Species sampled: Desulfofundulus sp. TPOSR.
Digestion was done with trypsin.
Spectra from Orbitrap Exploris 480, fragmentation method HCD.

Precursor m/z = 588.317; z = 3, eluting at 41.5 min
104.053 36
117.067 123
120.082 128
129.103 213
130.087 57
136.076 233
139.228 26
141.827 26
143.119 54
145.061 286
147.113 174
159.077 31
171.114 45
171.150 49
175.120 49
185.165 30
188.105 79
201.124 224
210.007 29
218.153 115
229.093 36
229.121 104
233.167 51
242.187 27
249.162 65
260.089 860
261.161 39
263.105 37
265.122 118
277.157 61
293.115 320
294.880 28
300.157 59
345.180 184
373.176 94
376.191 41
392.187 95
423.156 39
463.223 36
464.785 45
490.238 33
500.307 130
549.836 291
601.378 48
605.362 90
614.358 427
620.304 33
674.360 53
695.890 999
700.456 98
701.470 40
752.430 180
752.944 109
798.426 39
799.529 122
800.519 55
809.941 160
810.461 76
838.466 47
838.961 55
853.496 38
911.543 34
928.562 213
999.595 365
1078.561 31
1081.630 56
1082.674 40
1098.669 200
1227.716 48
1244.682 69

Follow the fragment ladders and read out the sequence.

The precursor has m/z 588.317 and charge 3+, which gives a neutral mass of 1761.929 Da.

In the y series, reading runs from the C-terminus and begins at water plus a proton (19.018):
y1 147.113: +128.095 = K
y2 218.153: +71.040 = A
y(n) 601.378: +383.225 = an unresolved gap
y(n) 700.456: +99.078 = V
y(n) 799.529: +99.073 = V
y(n) 928.562: +129.033 = E
y(n) 999.595: +71.033 = A
y(n) 1098.669: +99.074 = V
y(n) 1227.716: +129.047 = E
Beyond the last y ion, up to the whole peptide (MH+): 535.22 = an unresolved gap

Series: b; read from: N-terminus; start: a proton (1.007):
b2 145.061: +144.054 = maybe G + S; order not shown
b3 260.089: +115.028 = D
b4 373.176: +113.087 = L/I

Across the two ladders, b 373.176 to the complement of y 1227.716: 163.05 = Y

Together the steps give (144.054 Da)DLYEVAEVV(383.225 Da)AK, with each open stretch written as its mass. Leu and Ile weigh the same, so both are written L.

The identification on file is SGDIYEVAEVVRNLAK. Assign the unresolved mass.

SG accounts for the 144.054 gap (calc. 144.053).
RNL accounts for the 383.225 gap (calc. 383.228).
Total: 1761.926 Da calculated, 1761.929 Da from the precursor.

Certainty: 99%
Peak assignments: {"y_1 +K": 147.113, "y_2 +A": 218.153, "y_5 +RNL": 601.378, "y_6 +V": 700.456, "y_7 +V": 799.529, "y_8 +E": 928.562, "y_8++": 464.785, "y_9 +A": 999.595, "y_9++": 500.307, "y_10 +V": 1098.669, "y_10++": 549.836, "y_11 +E": 1227.716, "y_11++": 614.358, "y_12++ +Y": 695.890, "y_13++ +I": 752.430, "y_14++ +D": 809.941, "y_15++ +G": 838.466, "b_2 +SG": 145.061, "b_3 +D": 260.089, "b_4 +I": 373.176, "y_1-H2O": 129.103, "y_1-NH3": 130.087, "y_2-NH3": 201.124, "y_8-NH3": 911.543, "y_10-NH3": 1081.630, "y_11-H2O++": 605.362, "a_2": 117.067, "a_4": 345.180, "internal VA-CO": 143.119, "internal VA": 171.114, "internal DI": 229.121, "internal IY-CO": 249.162, "internal YE-CO": 265.122, "internal IY": 277.157, "internal YE": 293.115, "internal EVA": 300.157, "internal YEVA": 463.223, "imm. Y": 136.076, "y_15++ iso1": 838.961}